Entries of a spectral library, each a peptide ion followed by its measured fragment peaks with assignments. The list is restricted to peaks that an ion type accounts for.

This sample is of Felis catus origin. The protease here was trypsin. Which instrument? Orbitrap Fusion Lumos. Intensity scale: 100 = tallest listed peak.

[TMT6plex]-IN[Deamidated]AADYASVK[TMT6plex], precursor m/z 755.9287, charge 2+
```text
136.075	6 [immonium Y]
230.170	78 [whole tag]
315.259	23 [a1]
343.254	35 [b1]
376.276	49 [y1]
458.281	100 [b2]
458.315	6 [y2-NH3]
475.345	9 [y2]
529.319	7 [b3]
562.377	18 [y3]
633.408	5 [y4]
715.384	23 [b5]
746.927	6 [precursor-H2O^2]
796.477	33 [y5]
911.498	5 [y6]
1036.514	11 [b8]
1053.580	53 [y8]
1135.586	5 [b9]
1168.606	21 [y9]
```
Reliability: almost certain, 99%

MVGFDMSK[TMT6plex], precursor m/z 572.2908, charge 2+
```text
104.053	14 [immonium M]
120.080	15 [immonium F]
157.097	3 [int. VG]
177.102	15 [int. GF-CO]
203.121	98 [a2]
205.096	8 [int. GF]
219.080	2 [int. MS]
230.170	35 [whole tag]
231.115	29 [b2]
263.102	4 [int. FD]
288.137	27 [b3]
304.165	2 [int. VGF]
320.123	13 [int. GFD]
376.275	36 [y1]
463.307	62 [y2]
550.233	2 [b5]
594.347	62 [y3]
691.365	3 [y4-H2O]
709.373	73 [y4]
856.440	16 [y5]
895.453	5 [y6-H2O]
913.461	100 [y6]
1012.527	4 [y7]
```
Reliability: almost certain, 99%

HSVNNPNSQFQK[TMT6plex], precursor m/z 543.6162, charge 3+
```text
101.070	6 [immonium Q]
110.071	22 [immonium H]
120.080	31 [immonium F]
212.102	17 [int. NP]
216.097	8 [int. SQ]
225.097	19 [b2]
230.169	15 [whole tag]
244.157	8 [y2-NH3^2]
276.133	4 [int. QF]
281.123	7 [int. PNS-H2O]
299.134	17 [int. PNS]
317.691	4 [y3-NH3^2]
324.165	7 [b3]
325.155	4 [b6^2]
326.204	6 [y3^2]
373.663	7 [b7-NH3^2]
376.274	74 [y1]
382.175	4 [b7^2]
416.687	12 [b8-H2O^2]
417.179	10 [b8-NH3^2]
420.198	4 [b4-H2O]
425.692	16 [b8^2]
438.208	18 [b4]
486.322	6 [y2-H2O]
487.306	30 [y2-NH3]
504.332	94 [y2]
524.256	8 [a5]
530.783	4 [y7-NH3^2]
534.240	9 [b5-H2O]
535.224	17 [b5-NH3]
539.297	5 [y7^2]
552.250	100 [b5]
634.374	4 [y3-NH3]
651.400	100 [y3]
762.431	16 [y4-NH3]
763.344	14 [b7]
779.457	14 [y4]
832.365	6 [b8-H2O]
849.463	4 [y5-NH3]
850.375	7 [b8]
866.489	24 [y5]
960.423	6 [b9-H2O]
961.408	7 [b9-NH3]
978.433	12 [b9]
```
Reliability: almost certain, 99%